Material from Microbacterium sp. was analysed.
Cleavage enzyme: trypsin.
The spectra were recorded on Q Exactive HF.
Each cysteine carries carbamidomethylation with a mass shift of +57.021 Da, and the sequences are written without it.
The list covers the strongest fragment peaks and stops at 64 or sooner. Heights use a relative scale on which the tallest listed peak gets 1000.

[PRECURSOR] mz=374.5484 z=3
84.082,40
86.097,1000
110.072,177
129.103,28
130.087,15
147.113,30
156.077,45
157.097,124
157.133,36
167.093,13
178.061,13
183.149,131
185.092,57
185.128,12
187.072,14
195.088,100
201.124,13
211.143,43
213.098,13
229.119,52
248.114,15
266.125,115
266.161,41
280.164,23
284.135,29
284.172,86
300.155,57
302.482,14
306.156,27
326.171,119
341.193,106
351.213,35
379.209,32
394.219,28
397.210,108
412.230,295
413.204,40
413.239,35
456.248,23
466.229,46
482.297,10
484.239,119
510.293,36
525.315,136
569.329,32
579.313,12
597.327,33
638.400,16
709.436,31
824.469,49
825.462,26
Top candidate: SPIDALLAGHK [99%]
Mods: none; Molecular formula: C50H84N14O15; Precursor error: -0.6 ppm; Explained intensity: 94%; Backbone bonds with an ion: 9 of 10; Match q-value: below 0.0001
Marked peaks: [(84.082, "imm K-17"), (86.097, "imm L/I"), (110.072, "imm H"), (129.103, "y(1)-18"), (130.087, "y(1)-17"), (147.113, "y(1)"), (157.097, "a(2)"), (157.133, "AL-28 internal"), (167.093, "GH-28 internal"), (183.149, "PI-28 internal"), (185.092, "b(2)"), (185.128, "AL internal"), (187.072, "DA internal"), (195.088, "GH internal"), (201.124, "ID-28 internal"), (211.143, "PI internal"), (229.119, "ID internal"), (266.125, "AGH internal"), (266.161, "y(2)-18"), (280.164, "b(3)-18"), (284.172, "y(2)"), (300.155, "IDA internal"), (326.171, "PID internal"), (341.193, "y(3)"), (379.209, "LAGH internal"), (394.219, "y(4)-18"), (397.210, "PIDA internal"), (412.230, "y(4)"), (413.204, "b(4)"), (413.239, "IDAL internal"), (456.248, "a(5)"), (466.229, "b(5)-18"), (484.239, "b(5)"), (510.293, "PIDAL internal"), (525.315, "y(5)"), (569.329, "a(6)"), (579.313, "b(6)-18"), (597.327, "b(6)"), (638.400, "y(6)"), (709.436, "y(7)"), (824.469, "y(8)")]